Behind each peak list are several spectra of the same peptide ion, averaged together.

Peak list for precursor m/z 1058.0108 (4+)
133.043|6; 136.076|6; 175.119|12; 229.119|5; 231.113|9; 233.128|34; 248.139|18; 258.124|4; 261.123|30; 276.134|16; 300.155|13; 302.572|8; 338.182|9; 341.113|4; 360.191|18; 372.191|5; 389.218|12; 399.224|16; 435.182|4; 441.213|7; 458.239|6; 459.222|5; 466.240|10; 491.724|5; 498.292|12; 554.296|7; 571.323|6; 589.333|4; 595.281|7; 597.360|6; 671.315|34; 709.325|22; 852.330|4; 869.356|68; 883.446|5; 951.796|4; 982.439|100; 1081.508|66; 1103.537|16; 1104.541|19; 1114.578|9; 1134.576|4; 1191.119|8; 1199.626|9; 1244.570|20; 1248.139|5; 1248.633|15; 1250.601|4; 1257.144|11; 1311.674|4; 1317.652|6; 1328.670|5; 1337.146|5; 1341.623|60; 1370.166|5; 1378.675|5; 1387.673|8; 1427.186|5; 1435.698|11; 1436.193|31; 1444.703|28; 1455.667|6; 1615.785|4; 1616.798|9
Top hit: QFLSLIGSHTMLQTTANRLDGLDC(+57.02)TNPYVIC(+57.02)NEQYR
Estimated confidence: high
Alternatives: -
Modifications: carbamidomethylation on C24 and carbamidomethylation on C31
Elemental formula: C181H286N52O59S3
Calculated mass: 4228.0140 Da
Bonds covered: 18 of 35
Stretches of unproven order: Q1-F2, S4-L5, I6-D20, G21-L22
Peak labels: {"133.04": "Imm-C(cam)", "136.08": "Imm-Y", "175.12": "y1", "229.12": "LD internal", "233.13": "PY-CO internal", "248.14": "a2", "258.12": "b2-H2O", "261.12": "PY internal", "276.13": "b2", "338.18": "y2", "360.19": "PYV internal", "372.19": "b3-NH3", "389.22": "b3", "399.22": "LDGL internal", "435.18": "y6++", "458.24": "b4-H2O", "459.22": "b4-NH3", "466.24": "y3", "491.72": "y7++", "571.32": "b5-H2O", "589.33": "b5", "595.28": "y4", "671.32": "y10++", "709.33": "y5", "852.33": "y6-NH3", "869.36": "y6", "982.44": "y7", "1081.51": "y8", "1114.58": "b20++", "1134.58": "b21-NH3++", "1191.12": "b22-NH3++", "1199.63": "b22++", "1244.57": "y9", "1248.14": "b23-H2O++", "1248.63": "b23-NH3++", "1257.14": "b23++", "1311.67": "b12-NH3", "1337.15": "b24++", "1341.62": "y10", "1378.68": "b25-H2O++", "1387.67": "b25++", "1435.70": "b26-H2O++", "1436.19": "b26-NH3++", "1444.70": "b26++", "1455.67": "y11", "1615.79": "b29-NH3++"}

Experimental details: The sample was taken from Escherichia coli. Fragmentation type: HCD.